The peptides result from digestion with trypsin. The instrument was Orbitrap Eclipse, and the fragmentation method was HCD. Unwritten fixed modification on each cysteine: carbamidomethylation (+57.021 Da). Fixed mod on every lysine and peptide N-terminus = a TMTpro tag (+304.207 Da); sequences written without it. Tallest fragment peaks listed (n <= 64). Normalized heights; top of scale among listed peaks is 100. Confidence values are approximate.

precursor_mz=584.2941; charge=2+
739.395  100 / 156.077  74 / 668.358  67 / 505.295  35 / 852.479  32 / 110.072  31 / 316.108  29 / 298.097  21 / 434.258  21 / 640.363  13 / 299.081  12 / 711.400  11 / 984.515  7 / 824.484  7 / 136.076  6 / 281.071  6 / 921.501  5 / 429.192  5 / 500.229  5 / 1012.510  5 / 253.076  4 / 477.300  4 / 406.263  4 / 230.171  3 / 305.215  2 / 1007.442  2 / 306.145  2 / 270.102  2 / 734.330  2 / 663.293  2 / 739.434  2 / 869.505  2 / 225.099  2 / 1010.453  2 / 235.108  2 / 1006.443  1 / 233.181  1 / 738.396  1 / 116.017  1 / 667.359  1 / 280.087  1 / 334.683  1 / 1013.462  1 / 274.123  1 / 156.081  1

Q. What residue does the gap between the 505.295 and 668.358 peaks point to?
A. gap=163.063; residue=tyrosine (Y); residue mass=163.063

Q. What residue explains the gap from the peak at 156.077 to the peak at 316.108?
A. Spacing 160.031 -> cysteine (C) with carbamidomethylation, residue mass 160.031.

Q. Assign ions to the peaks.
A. 156.077 (y1); 316.108 (y2); 429.192 (y3); 500.229 (y4); 663.293 (y5); 734.330 (y6); 434.258 (b1); 505.295 (b2); 668.358 (b3); 739.395 (b4); 852.479 (b5); 1012.510 (b6); 298.097 (y2-H2O); 406.263 (a1); 477.300 (a2); 640.363 (a3); 711.400 (a4); 824.484 (a5); 984.515 (a6); 235.108 (int. AY); 274.123 (int. LC); 306.145 (int. AYA); 110.072 (H immonium); 136.076 (Y immonium); 305.215 (whole tag)

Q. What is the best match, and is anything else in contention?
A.
  EAYALCH 99%

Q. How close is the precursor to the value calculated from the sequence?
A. Theoretical m/z 584.2930; mass error +1.9 ppm.

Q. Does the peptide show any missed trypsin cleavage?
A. None present.

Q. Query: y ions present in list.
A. y1, y2, y3, y4, y5 and y6.

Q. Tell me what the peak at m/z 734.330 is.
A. The ion y6 accounts for m/z 734.330: the last 6 residues (AYALCH), charge 1+.